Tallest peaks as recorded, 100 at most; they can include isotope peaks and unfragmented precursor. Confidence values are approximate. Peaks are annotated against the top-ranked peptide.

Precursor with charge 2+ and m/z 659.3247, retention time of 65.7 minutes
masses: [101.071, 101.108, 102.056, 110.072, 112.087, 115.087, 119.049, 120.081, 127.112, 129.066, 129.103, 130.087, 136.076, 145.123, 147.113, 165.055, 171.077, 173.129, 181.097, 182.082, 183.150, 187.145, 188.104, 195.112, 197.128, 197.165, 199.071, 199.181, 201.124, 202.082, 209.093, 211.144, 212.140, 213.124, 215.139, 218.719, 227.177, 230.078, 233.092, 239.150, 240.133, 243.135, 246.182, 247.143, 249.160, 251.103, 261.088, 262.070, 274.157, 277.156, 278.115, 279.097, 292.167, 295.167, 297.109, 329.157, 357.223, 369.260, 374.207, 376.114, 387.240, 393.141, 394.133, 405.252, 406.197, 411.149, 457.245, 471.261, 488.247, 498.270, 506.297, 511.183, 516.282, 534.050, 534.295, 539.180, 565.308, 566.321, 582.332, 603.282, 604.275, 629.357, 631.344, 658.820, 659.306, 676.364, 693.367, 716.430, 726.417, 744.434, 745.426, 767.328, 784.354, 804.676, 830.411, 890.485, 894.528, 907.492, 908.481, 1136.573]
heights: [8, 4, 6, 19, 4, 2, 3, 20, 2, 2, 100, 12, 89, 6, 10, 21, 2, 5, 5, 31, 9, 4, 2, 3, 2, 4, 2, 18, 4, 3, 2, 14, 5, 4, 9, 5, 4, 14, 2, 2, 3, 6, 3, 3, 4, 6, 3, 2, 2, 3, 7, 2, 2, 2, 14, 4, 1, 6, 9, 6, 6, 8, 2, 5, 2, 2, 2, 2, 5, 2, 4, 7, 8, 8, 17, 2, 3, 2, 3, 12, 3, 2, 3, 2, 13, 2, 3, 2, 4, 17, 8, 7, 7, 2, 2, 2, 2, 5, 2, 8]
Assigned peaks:
- y1, 182.082
- y2, 297.109
- y3, 411.149
- y6, 784.354
- b2, 292.167
- b3, 405.252
- b4, 534.295
- b5, 631.344
- b6, 744.434
- b7, 907.492
- b9, 1136.573
- y2-H2O, 279.097
- y3-H2O, 393.141
- y6-NH3, 767.328
- b2-H2O, 274.157
- b3-H2O, 387.240
- b4-H2O, 516.282
- b6-H2O, 726.417
- a1, 101.108
- a4, 506.297
- internal PLY, 374.207
- internal YLE, 406.197
- internal PLYND, 603.282
- imm(E), 102.056
- imm(Y), 136.076
Candidates, best first:
1) KYLEPLYNDY 0.99
PTMs: none | Elemental formula: C63H88N12O19 | Calculated mass: 1316.6289 Da | Mass error: +4.5 ppm | Explained intensity: 37% | Cleavages seen: 8 of 9 | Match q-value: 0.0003 | Stretches of unproven order: K1-Y2

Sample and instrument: The material is from Homo sapiens. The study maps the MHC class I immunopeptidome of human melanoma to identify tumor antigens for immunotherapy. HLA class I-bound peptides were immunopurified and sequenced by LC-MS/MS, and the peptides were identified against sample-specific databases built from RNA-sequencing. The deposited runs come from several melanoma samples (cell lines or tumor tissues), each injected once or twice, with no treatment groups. The sample: extract: MHC class I immunoprecipitated peptides. Digestion protocol: none (no protease). Acquisition was done on orbitrap.